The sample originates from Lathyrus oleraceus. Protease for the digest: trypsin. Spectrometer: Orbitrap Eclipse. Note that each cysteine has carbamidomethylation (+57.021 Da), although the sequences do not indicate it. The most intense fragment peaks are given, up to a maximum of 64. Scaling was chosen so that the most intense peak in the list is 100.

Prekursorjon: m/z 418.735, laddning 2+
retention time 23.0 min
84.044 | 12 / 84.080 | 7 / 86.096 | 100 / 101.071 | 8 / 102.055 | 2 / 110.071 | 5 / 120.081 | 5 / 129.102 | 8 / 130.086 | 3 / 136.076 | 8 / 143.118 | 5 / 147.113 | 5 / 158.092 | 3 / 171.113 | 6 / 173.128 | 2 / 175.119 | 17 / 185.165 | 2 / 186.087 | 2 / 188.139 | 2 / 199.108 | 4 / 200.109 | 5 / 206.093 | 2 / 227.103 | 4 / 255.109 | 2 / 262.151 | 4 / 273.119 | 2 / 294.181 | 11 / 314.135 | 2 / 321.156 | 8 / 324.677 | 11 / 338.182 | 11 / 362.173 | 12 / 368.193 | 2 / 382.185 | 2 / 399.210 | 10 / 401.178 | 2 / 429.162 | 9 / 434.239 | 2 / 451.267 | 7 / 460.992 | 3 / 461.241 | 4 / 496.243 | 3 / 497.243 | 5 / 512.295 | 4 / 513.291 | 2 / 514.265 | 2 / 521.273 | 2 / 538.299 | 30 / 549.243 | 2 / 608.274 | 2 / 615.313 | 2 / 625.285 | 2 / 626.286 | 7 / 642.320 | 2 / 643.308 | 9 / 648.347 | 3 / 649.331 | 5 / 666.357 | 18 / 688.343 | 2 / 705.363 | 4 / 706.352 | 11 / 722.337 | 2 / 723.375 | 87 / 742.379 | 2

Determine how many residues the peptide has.
Its length is 7 residues.

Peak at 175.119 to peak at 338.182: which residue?
The observed gap, 163.063, agrees with the residue mass of tyrosine (Y), 163.063.

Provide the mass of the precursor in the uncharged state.
It is 835.455 Da, since (m/z − 1.00728) × 2 gives that value.

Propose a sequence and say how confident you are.
IGQSLYR
Confidence: secure

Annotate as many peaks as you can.
mz,ion
175.119,y1
338.182,y2
451.267,y3
538.299,y4
666.357,y5
723.375,y6
171.113,b2
158.092,y1-NH3
321.156,y2-NH3
434.239,y3-NH3
521.273,y4-NH3
648.347,y5-H2O
649.331,y5-NH3
324.677,y5-H2O^2
705.363,y6-H2O
706.352,y6-NH3
368.193,b4-H2O
143.118,a2
186.087,int GQ
255.109,int GQS-H2O
273.119,int GQS
84.044,imm Q-NH3
86.096,imm L/I
101.071,imm Q
136.076,imm Y

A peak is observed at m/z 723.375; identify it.
Identity of m/z 723.375: y6 - the last 6 residues (GQSLYR), charge 1+.

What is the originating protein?
Zeta-carotene desaturase (KIW84_063968, A0A9D5A5I4, Pisum sativum), residues 488 to 494.

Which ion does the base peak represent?
Ion imm L/I is the peak at m/z 86.096: the immonium ion of leucine or isoleucine.